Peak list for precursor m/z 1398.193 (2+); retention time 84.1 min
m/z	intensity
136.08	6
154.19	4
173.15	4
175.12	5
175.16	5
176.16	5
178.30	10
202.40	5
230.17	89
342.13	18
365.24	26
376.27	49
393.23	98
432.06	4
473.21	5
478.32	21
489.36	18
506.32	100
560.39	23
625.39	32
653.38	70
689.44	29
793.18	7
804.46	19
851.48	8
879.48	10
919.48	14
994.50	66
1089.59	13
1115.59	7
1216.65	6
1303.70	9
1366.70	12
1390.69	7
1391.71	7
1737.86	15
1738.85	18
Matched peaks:
* 136.08 = immonium Y
* 230.17 = tag ion
* 342.13 = int(PED)
* 365.24 = a1
* 376.27 = y1
* 393.23 = b1
* 478.32 = a2
* 489.36 = y2
* 506.32 = b2
* 560.39 = y3
* 625.39 = a3
* 653.38 = b3
* 689.44 = y4
* 804.46 = y5
* 851.48 = a5
* 879.48 = b5
* 919.48 = y6
* 994.50 = b6
* 1216.65 = y9-CH4SO
* 1737.86 = y14-CH4SO
Best hit: (+229.16)-YLFPEDPSYSSTM(+15.99)IDDEALK(+229.16)
Chance of being right: 99%
Modifications: a TMT 6/10/11-plex tag on the N-terminus, oxidation on M13 and a TMT 6/10/11-plex tag on K20
Molecular formula: C120[13C]8H193N23[15N]2O42S
Calculated mass: 2794.3665 Da
Matched intensity: 85%
Cleavages seen: 11 of 19
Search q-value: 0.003
Neutral mass: 2794.371 Da

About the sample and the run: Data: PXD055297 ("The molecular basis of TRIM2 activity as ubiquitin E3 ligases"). The study's record names Homo sapiens and Mus musculus. Experimental condition: method: TMT isobaric labelling, high pH reversed-phase fractionation, nanoLC-MS/MS DDA; fraction: fraction 11. Digest: trypsin. Method used for fragmentation: HCD.